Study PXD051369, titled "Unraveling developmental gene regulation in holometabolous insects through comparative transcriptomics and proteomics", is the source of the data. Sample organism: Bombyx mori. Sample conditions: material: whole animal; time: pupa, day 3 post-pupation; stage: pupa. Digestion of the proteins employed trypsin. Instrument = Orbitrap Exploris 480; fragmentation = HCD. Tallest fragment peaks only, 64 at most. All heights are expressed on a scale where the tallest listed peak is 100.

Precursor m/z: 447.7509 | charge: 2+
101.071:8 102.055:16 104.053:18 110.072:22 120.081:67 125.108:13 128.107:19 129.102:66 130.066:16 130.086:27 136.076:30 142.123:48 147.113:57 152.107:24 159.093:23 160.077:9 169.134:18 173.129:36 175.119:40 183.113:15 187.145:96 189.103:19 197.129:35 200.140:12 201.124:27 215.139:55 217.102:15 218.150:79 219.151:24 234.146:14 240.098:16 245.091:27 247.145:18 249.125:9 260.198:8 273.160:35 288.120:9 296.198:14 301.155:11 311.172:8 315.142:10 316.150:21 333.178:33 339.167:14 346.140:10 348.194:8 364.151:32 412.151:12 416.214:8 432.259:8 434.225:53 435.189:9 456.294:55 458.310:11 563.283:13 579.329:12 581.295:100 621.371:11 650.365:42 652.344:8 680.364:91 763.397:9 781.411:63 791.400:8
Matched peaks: 147.113 [y1], 218.150 [y2], 333.178 [y3], 434.225 [y4], 581.295 [y5], 680.364 [y6], 781.411 [y7], 215.139 [b2], 129.102 [y1-H2O], 130.086 [y1-NH3], 200.140 [y2-H2O], 201.124 [y2-NH3], 316.150 [y3-NH3], 416.214 [y4-H2O], 563.283 [y5-H2O], 763.397 [y7-H2O], 197.129 [b2-H2O], 296.198 [b3-H2O], 187.145 [a2], 219.151 [int VF-CO], 247.145 [int VF], 249.125 [int FT], 288.120 [int TDA], 346.140 [int FTD-H2O], 348.194 [int TVF], 364.151 [int FTD], 435.189 [int FTDA], 120.081 [immonium F]
Putative peptide: LTVFTDAK
How sure: 99%
Modifications: none; Elemental formula: C41H67N9O13; Bond coverage: 7 of 7; Precursor neutral mass: 893.487 Da; Stretches of unproven order: none